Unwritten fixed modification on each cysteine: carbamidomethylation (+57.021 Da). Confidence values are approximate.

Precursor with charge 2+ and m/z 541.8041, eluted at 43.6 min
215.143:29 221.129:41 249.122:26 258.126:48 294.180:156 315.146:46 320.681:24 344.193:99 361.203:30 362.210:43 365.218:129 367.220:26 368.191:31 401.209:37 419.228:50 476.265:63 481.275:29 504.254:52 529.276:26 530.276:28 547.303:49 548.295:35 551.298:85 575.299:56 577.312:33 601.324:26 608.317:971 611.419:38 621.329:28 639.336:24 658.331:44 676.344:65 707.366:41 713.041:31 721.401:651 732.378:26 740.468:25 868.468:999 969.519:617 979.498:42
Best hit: ITFLGWAFK
Match probability: 0.99
Other possibilities: none
Modified residues: none | Chemical formula: C56H79N11O11 | Theoretical neutral mass: 1081.5961 Da | Precursor mass error: -2.2 ppm | Matched intensity: 82% | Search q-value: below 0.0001 | Neutral mass: 1081.594 Da
Matched peaks: 215.143 b2; 221.129 internal-TF-CO; 249.122 internal-TF; 294.180 y2; 315.146 internal-GWA; 344.193 b3-H2O; 361.203 y6(2+); 362.210 b3; 365.218 y3; 419.228 internal-TFLG; 476.265 y8-H2O(2+); 551.298 y4; 608.317 y5; 721.401 y6; 868.468 y7; 969.519 y8

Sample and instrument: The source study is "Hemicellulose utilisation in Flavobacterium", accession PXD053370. organism=Flavobacterium sp. F52. The sample: material: whole cells; medium: minimal A medium with glucose. For digestion, trypsin was used. The data come from Orbitrap Fusion.